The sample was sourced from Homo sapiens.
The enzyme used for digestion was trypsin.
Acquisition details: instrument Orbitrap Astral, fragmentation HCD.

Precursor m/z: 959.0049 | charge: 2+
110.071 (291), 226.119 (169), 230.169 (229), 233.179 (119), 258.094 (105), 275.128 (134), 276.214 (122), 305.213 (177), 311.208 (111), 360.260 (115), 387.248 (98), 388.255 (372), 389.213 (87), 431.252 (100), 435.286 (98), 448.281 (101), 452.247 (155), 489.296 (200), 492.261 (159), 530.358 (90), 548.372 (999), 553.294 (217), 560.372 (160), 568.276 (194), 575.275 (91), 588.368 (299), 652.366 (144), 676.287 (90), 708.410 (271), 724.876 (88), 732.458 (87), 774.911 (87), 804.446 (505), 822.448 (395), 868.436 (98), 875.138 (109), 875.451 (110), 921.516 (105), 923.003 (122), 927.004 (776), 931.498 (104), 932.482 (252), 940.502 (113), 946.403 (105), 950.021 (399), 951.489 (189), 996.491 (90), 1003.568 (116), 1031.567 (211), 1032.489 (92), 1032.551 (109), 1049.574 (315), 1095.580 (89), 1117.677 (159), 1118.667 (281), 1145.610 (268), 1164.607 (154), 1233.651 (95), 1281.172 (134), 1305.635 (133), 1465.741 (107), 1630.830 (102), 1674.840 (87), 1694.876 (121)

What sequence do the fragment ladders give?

Precursor (2+) at m/z 959.0049: neutral mass 1915.995 Da.

y-ion series, C-terminus onward, starting at 19.018 (water plus a proton):
y2 548.372: +529.354 = a gap that may be K(+304.21) + P (this step gives no order)
y3 708.410: +160.038 = C(+57.02)
y4 822.448: +114.038 = N
y5 921.516: +99.068 = V
y6 1049.574: +128.058 = Q
y7 1164.607: +115.033 = D
Step from the final y ion to the whole peptide (MH+): 752.40 = unidentified residues

b ions: N-terminus first, starting mass one proton (1.007):
b1 452.247: +451.240 = M(+15.99) with the terminal +304.21
b2 553.294: +101.047 = T
b3 652.366: +99.072 = V
b5 868.436: +216.070 = a gap that may be D + T, or E + S (this step gives no order)
b6 996.491: +128.055 = Q

Joining the ladders at b 652.366 and y 1164.607: 101.04 = T

The steps fix (tmtpro)-M(ox)TVTDQVNC(cam)[529.354], where a mass stands for residues that they leave open.

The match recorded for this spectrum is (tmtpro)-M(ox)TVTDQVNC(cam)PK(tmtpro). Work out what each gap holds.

The gap of 529.354 is PK(tmtpro), calculated 529.355.
Whole peptide: calculated 1915.999 Da, measured 1915.995.

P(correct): 0.99
Fragment annotation: 548.372 y2, 927.004 p-CH4SO 2+, 804.446 b5-CH4SO, 950.021 p-H2O 2+, 822.448 y4, 1049.574 y6, 588.368 b3-CH4SO, 708.410 y3, 1145.610 b8-CH4SO, 553.294 b2, 1031.567 b7-CH4SO, 489.296 b2-CH4SO, 305.213 whole tag, 452.247 b1, 1164.607 y7, 652.366 b3, 1305.635 b9-CH4SO, 1032.551 y6-NH3, 1465.741 y10, 921.516 y5, 868.436 b5, 530.358 y2-H2O, 996.491 b6, 1095.580 b7, 724.876 y10-NH3 2+